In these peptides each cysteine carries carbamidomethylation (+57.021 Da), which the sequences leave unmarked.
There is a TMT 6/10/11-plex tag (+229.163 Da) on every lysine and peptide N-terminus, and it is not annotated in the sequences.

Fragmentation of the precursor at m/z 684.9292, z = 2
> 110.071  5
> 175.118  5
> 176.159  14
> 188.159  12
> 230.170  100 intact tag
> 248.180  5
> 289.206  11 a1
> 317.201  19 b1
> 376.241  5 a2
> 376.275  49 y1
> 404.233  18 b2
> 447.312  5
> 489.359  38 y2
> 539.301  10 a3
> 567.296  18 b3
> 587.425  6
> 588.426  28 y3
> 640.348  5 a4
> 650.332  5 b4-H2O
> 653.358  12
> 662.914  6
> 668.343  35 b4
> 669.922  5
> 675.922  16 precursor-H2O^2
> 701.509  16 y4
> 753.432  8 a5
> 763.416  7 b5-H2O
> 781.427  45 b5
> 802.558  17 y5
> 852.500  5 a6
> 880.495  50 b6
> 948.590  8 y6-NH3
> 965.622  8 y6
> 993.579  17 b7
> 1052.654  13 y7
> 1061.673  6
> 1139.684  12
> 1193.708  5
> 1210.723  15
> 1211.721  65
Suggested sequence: SSYTLVLK - near certain
PTMs: only the fixed ones
Elemental formula: C58[13C]8H111N11[15N]2O17
Monoisotopic mass: 1367.8430 Da
Error: +0.6 ppm
Bonds covered: 7 of 7
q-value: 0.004
Protein match: Neuroglian (NEMVEDRAFT_v1g240518, A7RT95)
Protein positions: 984-991
Protein's organism: Nematostella vectensis
Observed mass: 1367.844 Da

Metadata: The sample under study is from Nematostella vectensis. Experimental condition: material: decellularized mesoglea (extracellular matrix). The sample was digested using trypsin. The instrument was Q Exactive.